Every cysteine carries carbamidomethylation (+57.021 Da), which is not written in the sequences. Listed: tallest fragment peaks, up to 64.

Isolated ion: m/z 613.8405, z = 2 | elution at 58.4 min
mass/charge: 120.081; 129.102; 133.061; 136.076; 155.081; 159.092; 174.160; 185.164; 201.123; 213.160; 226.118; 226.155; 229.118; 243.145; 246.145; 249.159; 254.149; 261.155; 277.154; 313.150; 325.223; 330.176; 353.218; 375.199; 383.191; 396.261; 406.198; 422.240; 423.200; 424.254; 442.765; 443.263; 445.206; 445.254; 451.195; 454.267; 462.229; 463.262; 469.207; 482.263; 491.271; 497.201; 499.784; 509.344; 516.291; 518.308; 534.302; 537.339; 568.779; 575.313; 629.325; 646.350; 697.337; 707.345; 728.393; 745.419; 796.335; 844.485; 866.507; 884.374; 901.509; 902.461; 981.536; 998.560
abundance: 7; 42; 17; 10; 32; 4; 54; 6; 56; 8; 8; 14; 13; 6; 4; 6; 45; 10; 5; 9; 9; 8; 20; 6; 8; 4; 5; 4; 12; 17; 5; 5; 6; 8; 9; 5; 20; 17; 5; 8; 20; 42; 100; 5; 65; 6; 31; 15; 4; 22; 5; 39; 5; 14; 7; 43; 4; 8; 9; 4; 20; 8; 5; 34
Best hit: DLPGVVALSNKN - confident
Mods: none
Matched intensity: 57%
Protein: Phosphoglycerate kinase (PGK1, P46273)
Precursor neutral mass: 1225.666 Da
Order not shown by the fragments: D1-L2
Fragment annotation:
m/z 499.784: y10(2+)
m/z 201.123: a2
m/z 254.149: internal-PGV
m/z 745.419: y7
m/z 646.350: y6
m/z 998.560: y10
m/z 155.081: internal-PG
m/z 575.313: y5
m/z 462.229: y4
m/z 491.271: y10-NH3(2+)
m/z 901.509: y9
m/z 353.218: internal-PGVV
m/z 424.254: internal-PGVVA
m/z 133.061: y1
m/z 537.339: internal-PGVVAL
m/z 229.118: b2
m/z 261.155: y2
m/z 330.176: internal-SNK
m/z 383.191: b4
m/z 482.263: b5
m/z 844.485: y8
m/z 728.393: y7-NH3
m/z 243.145: y2-H2O
m/z 445.206: y4-NH3
m/z 375.199: y3
m/z 443.263: internal-LSNK
m/z 629.325: y6-NH3
m/z 454.267: a5
m/z 981.536: y10-NH3

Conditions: Biological source: Candida albicans. Biofilm EVs (20 µg protein) lysed in SDS with sonication, TCA precipitated, SP3 bead cleanup, DTT/IAA, Trypsin/Lys-C digestion; nanoLC (PepMap C18) coupled to Q Exactive, data-dependent MS/MS, Mascot search against Swiss-Prot Fungi. Sample conditions: strain: SC5314; material: biofilm-derived extracellular vesicles; medium: RPMI 1640 with HEPES; time: 48 h biofilm growth. The protein sample was treated with trypsin for digestion. MS/MS acquired on Q Exactive HF.